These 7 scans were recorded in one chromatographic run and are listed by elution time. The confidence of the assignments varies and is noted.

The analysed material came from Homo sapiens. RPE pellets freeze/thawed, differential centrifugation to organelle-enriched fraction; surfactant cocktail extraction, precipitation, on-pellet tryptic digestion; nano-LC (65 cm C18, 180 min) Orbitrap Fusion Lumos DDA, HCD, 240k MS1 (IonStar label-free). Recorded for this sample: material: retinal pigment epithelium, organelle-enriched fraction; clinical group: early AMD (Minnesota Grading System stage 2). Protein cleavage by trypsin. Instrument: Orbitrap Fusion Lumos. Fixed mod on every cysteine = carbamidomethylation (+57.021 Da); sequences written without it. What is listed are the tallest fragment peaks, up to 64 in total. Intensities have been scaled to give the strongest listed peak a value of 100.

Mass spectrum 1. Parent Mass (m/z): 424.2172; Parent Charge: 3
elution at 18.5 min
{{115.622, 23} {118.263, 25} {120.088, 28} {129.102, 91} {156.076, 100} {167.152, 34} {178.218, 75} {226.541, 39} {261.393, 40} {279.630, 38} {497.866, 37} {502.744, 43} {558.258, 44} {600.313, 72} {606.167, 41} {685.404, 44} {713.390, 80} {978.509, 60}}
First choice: RPSSTALHQHH
Match confidence: likely
Not ruled out: none
Fragment annotation: y_1+ at 156.08, y_4++ at 279.63, y_4+ at 558.26, b_6+ at 600.31, b_7+ at 713.39, b_9+ at 978.51

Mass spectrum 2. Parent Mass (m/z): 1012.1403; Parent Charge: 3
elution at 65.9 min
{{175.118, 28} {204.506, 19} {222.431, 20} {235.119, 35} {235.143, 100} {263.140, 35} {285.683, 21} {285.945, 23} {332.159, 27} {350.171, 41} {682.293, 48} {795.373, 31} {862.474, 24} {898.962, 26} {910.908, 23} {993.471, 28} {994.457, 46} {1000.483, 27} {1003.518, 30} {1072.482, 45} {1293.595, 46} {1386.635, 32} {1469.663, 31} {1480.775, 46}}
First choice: YVSVNGATAHPHIENDGTVYNIGNCFGK
Match confidence: very likely
Not ruled out: none
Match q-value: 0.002; Order taken from the database: Y1-V2, N5-H10, P11-V19, Y20-N21, G23-K28
Fragment annotation: HP internal at 235.12, a_2+ at 235.14, b_2+ at 263.14, b_3-H2O+ at 332.16, b_3+ at 350.17, y_6+ at 682.29, y_7+ at 795.37, b_10+ at 1000.48, y_9+ at 1072.48, y_24++ at 1293.60, y_26++ at 1386.64

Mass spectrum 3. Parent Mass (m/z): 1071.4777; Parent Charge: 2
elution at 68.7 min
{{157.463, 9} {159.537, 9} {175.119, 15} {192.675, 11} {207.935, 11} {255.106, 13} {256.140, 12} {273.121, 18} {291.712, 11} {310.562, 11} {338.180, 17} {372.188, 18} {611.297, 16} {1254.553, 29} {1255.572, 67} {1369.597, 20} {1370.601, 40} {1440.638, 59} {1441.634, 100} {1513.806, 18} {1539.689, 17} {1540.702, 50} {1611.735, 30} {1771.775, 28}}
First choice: GTNVCAVAN(deam)GGCQQLCLYR
Match confidence: very likely
Not ruled out: GTNVCAVANGGCQ(deam)QLCLYR (long shot)
Too few site-determining ions to place the modification firmly.
Order taken from the database: G1-N3, C5-A6, N9-L15, C16-L17
Fragment annotation under the best match: y_1+ at 175.12, b_3-H2O+ at 255.11, b_3+ at 273.12, y_2+ at 338.18, b_4+ at 372.19, y_4+ at 611.30, y_11+ at 1369.60, y_12+ at 1440.64, y_12+ M+1 at 1441.63, y_13+ at 1539.69

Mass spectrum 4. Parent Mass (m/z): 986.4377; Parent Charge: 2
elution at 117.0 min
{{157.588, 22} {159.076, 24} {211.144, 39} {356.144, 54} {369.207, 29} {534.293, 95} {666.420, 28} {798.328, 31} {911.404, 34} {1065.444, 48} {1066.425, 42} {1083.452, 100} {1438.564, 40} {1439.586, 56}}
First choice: ESGHSNWLGDPEEPLTGF
Match confidence: toss-up
Not ruled out: none
Fragment annotation: TG internal at 159.08, PL internal at 211.14, PEE internal at 356.14, y_5+ at 534.29, b_8+ at 911.40, b_10-H2O+ at 1065.44, b_10-NH3+ at 1066.43, b_10+ at 1083.45

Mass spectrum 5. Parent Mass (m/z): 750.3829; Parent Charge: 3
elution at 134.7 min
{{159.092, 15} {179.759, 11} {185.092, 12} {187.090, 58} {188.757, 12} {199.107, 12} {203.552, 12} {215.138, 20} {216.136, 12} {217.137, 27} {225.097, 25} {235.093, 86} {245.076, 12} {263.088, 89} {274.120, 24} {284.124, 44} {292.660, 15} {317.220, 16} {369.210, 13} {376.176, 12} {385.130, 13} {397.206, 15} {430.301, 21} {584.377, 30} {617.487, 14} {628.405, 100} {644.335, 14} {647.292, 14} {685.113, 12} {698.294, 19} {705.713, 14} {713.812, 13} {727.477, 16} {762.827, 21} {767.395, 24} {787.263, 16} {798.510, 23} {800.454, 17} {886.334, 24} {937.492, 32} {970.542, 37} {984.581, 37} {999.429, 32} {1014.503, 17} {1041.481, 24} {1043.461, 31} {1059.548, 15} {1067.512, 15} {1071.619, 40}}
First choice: MMITSQDVLHSWAVPTLGLK, carrying a sodium ion in place of a proton (+21.982 Da) at an undetermined site
Match confidence: very likely
Not ruled out: none
Fragment annotation: immonium W at 159.09, PT internal at 199.11, IT internal at 215.14, HS internal at 225.10, a_2+ at 235.09, b_2-H2O+ at 245.08, b_2+ at 263.09, SW internal at 274.12, y_3+ at 317.22, b_3+ at 376.18, y_4+ at 430.30, y_6+ at 628.41, y_7+ at 727.48, y_8+ at 798.51, y_17++ at 937.49, y_9+ at 984.58, b_9+ at 1041.48, y_19++ at 1059.55, y_10+ at 1071.62

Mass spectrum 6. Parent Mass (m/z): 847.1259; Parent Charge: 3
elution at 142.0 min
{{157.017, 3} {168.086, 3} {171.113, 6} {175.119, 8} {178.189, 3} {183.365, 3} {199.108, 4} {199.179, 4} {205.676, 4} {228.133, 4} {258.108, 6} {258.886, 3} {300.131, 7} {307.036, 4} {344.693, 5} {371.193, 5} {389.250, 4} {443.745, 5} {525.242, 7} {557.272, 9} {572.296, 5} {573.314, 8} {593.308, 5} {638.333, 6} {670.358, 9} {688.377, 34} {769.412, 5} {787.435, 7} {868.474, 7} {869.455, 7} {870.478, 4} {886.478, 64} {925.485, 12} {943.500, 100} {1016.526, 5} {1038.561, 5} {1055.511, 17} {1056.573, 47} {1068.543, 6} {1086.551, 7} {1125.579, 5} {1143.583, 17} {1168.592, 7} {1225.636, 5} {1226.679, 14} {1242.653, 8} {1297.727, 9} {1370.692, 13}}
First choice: EAGLFGLVNNAGVAGIIGPTPW(ox)LTR
Match confidence: toss-up
Not ruled out: EAGLFGLVNNAGVAGIIGPTP(ox)WLTR (long shot)
Too few site-determining ions to place the modification firmly.
Fragment annotation under the best match: GL internal at 171.11, y_1+ at 175.12, PT internal at 199.11, AGV internal at 228.13, b_3+ at 258.11, NNA internal at 300.13, y_5++ at 344.69, b_4+ at 371.19, y_3+ at 389.25, y_7++ at 443.75, b_6-H2O+ at 557.27, y_4-H2O+ at 573.31, b_7-H2O+ at 670.36, b_7+ at 688.38, b_8-H2O+ at 769.41, b_8+ at 787.44, y_7-H2O+ at 868.47, y_7-NH3+ at 869.46, y_7+ at 886.48, y_8-H2O+ at 925.49, y_8+ at 943.50, y_9-H2O+ at 1038.56, y_9+ at 1056.57, b_11-H2O+ at 1068.54, b_11+ at 1086.55, b_12-H2O+ at 1125.58, b_12+ at 1143.58, b_13-NH3+ at 1225.64, y_11+ at 1226.68, b_13+ at 1242.65, y_12+ at 1297.73, b_15+ at 1370.69

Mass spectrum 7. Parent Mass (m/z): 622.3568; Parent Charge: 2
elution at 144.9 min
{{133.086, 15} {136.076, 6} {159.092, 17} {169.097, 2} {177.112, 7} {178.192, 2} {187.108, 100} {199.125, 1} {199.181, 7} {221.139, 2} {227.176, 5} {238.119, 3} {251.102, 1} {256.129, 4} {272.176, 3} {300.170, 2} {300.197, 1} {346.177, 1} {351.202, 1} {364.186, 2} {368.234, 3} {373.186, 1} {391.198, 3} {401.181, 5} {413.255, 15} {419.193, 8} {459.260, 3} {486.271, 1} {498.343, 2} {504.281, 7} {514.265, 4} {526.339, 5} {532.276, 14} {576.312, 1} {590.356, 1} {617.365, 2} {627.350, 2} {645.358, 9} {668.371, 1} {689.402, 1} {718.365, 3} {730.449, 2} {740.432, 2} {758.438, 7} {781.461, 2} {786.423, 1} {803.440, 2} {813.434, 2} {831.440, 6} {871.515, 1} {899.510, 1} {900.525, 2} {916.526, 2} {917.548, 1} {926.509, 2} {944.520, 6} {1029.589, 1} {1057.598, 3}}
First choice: LLWLPASYLPA
Match confidence: near certain
Not ruled out: none
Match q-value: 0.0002; Order taken from the database: P5-S7, P10-A11
Fragment annotation: immonium Y at 136.08, immonium W at 159.09, y_2-H2O+ at 169.10, y_2+ at 187.11, a_2+ at 199.18, b_2+ at 227.18, PAS-H2O internal at 238.12, SY internal at 251.10, PAS internal at 256.13, LW-CO internal at 272.18, LW internal at 300.17, SYL-H2O internal at 346.18, SYL internal at 364.19, b_3+ at 413.26, PASY internal at 419.19, a_4+ at 498.34, b_4+ at 526.34, y_5-H2O+ at 532.28, b_7+ at 781.46, a_8+ at 916.53, b_8-H2O+ at 926.51, b_8+ at 944.52, b_9+ at 1057.60